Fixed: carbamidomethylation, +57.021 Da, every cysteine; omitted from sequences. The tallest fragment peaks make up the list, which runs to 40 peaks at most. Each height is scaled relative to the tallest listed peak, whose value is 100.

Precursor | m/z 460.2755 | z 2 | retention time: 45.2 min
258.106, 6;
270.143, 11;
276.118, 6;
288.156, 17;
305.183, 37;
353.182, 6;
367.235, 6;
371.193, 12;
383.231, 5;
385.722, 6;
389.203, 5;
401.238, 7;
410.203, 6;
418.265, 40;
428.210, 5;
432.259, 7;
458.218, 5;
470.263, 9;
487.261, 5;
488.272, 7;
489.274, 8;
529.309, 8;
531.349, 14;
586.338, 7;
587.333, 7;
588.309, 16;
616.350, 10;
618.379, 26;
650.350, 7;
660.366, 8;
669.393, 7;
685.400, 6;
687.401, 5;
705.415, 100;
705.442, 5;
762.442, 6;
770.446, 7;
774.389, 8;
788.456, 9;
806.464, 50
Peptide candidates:
1. LTSSIISAK, 99%
PTMs: none
Molecular formula: C40H74N10O14
Theoretical neutral mass: 918.5386 Da
Error: -2.3 ppm
From protein: V-type proton ATPase subunit d (vma6, O13753)
Measured neutral mass: 918.536 Da
What each peak is:
y7 705.415
y8 806.464
y4 418.265
y3 305.183
y6 618.379
y3-NH3 288.156
y5 531.349
b4-H2O 371.193
y8-H2O 788.456
y4-NH3 401.238
internal TSS 276.118
internal TSS-H2O 258.106
b4 389.203
y7-H2O 687.401

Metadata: The biological material was derived from Schizosaccharomyces pombe 927. Conditions of this sample: material: mitochondria; extract: anti-cMyc immunoprecipitate. Proteins were digested with trypsin. The instrument used was timsTOF Pro.